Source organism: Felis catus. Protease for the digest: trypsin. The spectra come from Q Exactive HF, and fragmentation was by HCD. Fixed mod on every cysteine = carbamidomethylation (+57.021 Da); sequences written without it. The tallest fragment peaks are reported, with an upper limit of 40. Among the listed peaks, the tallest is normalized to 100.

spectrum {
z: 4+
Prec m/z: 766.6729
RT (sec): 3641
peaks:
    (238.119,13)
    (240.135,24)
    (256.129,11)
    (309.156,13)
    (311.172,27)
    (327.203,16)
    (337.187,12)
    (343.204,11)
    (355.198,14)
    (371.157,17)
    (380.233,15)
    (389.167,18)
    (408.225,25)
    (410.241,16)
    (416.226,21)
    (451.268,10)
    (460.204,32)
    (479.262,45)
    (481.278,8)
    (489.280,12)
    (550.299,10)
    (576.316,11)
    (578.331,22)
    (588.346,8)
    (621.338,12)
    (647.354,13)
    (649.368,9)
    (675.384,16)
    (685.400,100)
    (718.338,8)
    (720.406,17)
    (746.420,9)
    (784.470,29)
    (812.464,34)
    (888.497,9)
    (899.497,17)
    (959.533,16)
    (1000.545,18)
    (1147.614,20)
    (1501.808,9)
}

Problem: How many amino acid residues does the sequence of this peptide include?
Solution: The peptide has 33 residues.

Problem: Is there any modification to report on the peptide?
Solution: No, none.

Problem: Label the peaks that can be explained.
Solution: 489.280 is y4, 588.346 is y5 +V, 685.400 is y6 +P, 343.204 is y6^2+, 784.470 is y7 +V, 899.497 is y8 +D, 1000.545 is y9 +T, 1147.614 is y10 +F, 1501.808 is y14, 240.135 is b3 +AAP, 311.172 is b4 +A, 408.225 is b5 +P, 479.262 is b6 +A, 550.299 is b7 +A, 621.338 is b8 +A, 720.406 is b9 +V, 888.497 is b11 +PA, 380.233 is a5, 451.268 is a6, 238.119 is internal PTG-H2O, 256.129 is internal PTG, 309.156 is internal PGPG, 337.187 is internal APAP, 355.198 is internal VPTG, 410.241 is internal PAAAV

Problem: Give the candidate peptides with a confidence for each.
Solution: AAPAPAAAVPAPGPGVAPVPTGVFTDVPVSNIR 0.99

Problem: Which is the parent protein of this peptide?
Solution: Acetyltransferase component of pyruvate dehydrogenase complex (DLAT, A0ABI7ZC99), residues 397 to 429.

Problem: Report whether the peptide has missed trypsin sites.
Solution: None.

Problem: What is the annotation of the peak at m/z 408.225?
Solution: Identity of m/z 408.225: b5 - the first 5 residues (AAPAP), charge 1+.

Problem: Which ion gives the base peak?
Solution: You are looking at y6 at m/z 685.400, which corresponds to the last 6 residues (PVSNIR), charge 1+.